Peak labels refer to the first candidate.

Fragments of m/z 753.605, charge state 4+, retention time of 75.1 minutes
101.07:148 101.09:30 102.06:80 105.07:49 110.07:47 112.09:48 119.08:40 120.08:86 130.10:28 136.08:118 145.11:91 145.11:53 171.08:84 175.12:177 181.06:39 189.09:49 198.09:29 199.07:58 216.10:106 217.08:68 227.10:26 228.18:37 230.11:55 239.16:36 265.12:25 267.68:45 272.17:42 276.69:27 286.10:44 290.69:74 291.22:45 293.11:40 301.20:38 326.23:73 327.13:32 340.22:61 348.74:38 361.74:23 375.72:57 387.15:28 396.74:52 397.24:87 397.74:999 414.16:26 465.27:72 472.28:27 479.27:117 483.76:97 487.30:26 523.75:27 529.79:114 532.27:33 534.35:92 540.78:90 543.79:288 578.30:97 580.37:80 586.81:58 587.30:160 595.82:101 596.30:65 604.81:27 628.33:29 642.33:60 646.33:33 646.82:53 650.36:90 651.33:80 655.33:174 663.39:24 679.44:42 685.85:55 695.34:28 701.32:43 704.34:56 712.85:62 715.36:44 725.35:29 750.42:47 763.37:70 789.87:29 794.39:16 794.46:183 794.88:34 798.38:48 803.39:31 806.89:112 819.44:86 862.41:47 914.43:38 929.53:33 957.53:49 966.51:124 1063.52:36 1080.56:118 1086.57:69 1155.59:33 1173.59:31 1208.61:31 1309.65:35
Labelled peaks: 397.74 b4 2+; 543.79 b6 2+; 794.46 b4; 175.12 y1; 655.33 y10-H3PO4 2+; 587.30 b7 2+; 101.07 imm(Q); 966.51 y7-H3PO4; 1080.56 y8-H3PO4; 136.08 imm(Y); 479.27 b5 2+; 806.89 y13-H3PO4 2+; 216.10 SQ internal; 578.30 b7-H2O 2+; 483.76 y7-H3PO4 2+; 534.35 y3; 145.11 intact tag; 540.78 y8-H3PO4 2+; 650.36 K(itraq4)VDY internal; 120.08 imm(F); 819.44 y6-H3PO4; 171.08 ST-H2O internal; 102.06 imm(E); 580.37 b2; 651.33 b8 2+; 290.69 b2 2+; 763.37 y12-H3PO4 2+; 1086.57 b6; 217.08 ES internal; 712.85 y11-H3PO4 2+; 340.22 b3 2+; 642.33 b8-H2O 2+; 199.07 ES-H2O internal; 375.72 y5 2+; 685.85 b9-H2O 2+; 230.11 TQ internal; 189.09 ST internal; 957.53 b5; 112.09 imm(R-NH3); 750.42 y5; 267.68 y3 2+; 679.44 b3; 293.11 YE internal; 914.43 y15-H3PO4 2+; 1309.65 y10-H3PO4; 929.53 a5; 1155.59 b7-H2O; 1208.61 y9-H3PO4; 198.09 SQ-H2O internal; 604.81 y9-H3PO4 2+; 487.30 K(itraq4)VD internal; 265.12 YE-CO internal; 663.39 y4
ID: (itraq4)-YK(itraq4)VDYESQSTDTQNFS(ph)SESK(itraq4)R
How sure: 0.98
Theoretical neutral mass: 3010.3923 Da
Share of listed intensity explained: 72%
Cleavages seen: 11 of 20
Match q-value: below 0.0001
Protein match: Insulin-like growth factor-binding protein 3 (Igfbp3, P47878)
Position in protein: 187-207
Species: Mus musculus
Neutral mass: 3010.391 Da

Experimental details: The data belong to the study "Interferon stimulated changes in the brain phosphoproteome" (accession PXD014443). This sample is of Mus musculus origin. Sample conditions: material: primary astrocytes; extract: singly phosphorylated peptides; fraction: 2. Proteolysis: trypsin. Tandem mass spectra were obtained on Q Exactive.